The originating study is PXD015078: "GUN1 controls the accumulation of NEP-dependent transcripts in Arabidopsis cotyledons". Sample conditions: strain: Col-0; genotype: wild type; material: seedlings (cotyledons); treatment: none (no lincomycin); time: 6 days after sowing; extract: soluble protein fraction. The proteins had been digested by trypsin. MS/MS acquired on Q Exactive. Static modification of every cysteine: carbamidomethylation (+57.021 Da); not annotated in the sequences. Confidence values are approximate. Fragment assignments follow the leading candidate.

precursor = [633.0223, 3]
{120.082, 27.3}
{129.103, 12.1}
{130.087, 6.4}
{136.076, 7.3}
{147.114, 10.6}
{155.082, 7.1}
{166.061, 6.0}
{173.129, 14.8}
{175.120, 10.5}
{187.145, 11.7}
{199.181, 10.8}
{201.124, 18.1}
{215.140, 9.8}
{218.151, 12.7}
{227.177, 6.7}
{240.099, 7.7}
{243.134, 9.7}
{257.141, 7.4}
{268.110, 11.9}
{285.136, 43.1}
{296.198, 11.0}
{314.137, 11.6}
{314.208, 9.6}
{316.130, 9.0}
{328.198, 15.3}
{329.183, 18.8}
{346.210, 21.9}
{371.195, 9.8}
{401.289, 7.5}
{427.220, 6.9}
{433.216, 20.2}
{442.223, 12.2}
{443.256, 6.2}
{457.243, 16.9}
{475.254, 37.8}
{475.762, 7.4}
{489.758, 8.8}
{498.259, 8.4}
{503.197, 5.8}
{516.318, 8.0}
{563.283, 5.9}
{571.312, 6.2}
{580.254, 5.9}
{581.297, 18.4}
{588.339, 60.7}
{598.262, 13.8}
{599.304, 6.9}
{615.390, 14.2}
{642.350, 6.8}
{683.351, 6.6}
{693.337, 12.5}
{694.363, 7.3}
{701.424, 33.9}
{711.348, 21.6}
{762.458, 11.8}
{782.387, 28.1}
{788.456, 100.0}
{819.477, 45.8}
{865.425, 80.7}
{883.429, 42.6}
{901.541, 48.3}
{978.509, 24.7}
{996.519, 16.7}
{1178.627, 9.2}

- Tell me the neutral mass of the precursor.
  Subtract 1.00728 from the m/z and multiply the result by 3: 1896.045 Da.

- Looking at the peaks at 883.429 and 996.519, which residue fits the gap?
  Here the gap is 113.090, a match for leucine or isoleucine (L/I) with its residue mass of 113.084.

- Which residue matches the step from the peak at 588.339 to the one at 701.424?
  The observed gap, 113.085, agrees with the residue mass of leucine or isoleucine (L/I), 113.084.

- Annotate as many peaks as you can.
  147.114: y1 | 218.151: y2 | 346.210: y3 | 475.254: y4 | 588.339: y5 | 701.424: y6 | 788.456: y7 | 901.541: y8 | 285.136: b2 | 598.262: b5 | 711.348: b6 | 782.387: b7 | 883.429: b8 | 442.223: b8^2+ | 996.519: b9 | 129.103: y1-H2O | 130.087: y1-NH3 | 201.124: y2-NH3 | 328.198: y3-H2O | 329.183: y3-NH3 | 457.243: y4-H2O | 571.312: y5-NH3 | 580.254: b5-H2O | 693.337: b6-H2O | 865.425: b8-H2O | 433.216: b8-H2O^2+ | 978.509: b9-H2O | 489.758: b9-H2O^2+ | 1178.627: b11-H2O | 257.141: a2 | 683.351: a6 | 187.145: int(TI-CO) | 199.181: int(IL-CO) | 215.140: int(TI) | 227.177: int(IL) | 243.134: int(LE) | 296.198: int(ILS-H2O) | 314.137: int(PDT) | 314.208: int(ILS) | 371.195: int(LEQ) | 427.220: int(PDTI) | 498.259: int(PDTIA) | 599.304: int(PDTIAT) | 120.082: immonium F

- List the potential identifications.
  FHPDTIATILSLLEQAK, 0.99

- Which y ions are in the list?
  y1, y2, y3, y4, y5, y6, y7 and y8.

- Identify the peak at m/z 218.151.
  m/z 218.151, ion y2, the last 2 residues (AK), charge 1+.

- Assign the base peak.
  It is y7 at m/z 788.456: the last 7 residues (SLLEQAK), charge 1+.

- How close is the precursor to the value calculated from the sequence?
  Calc. m/z 633.0192, error +5.0 ppm.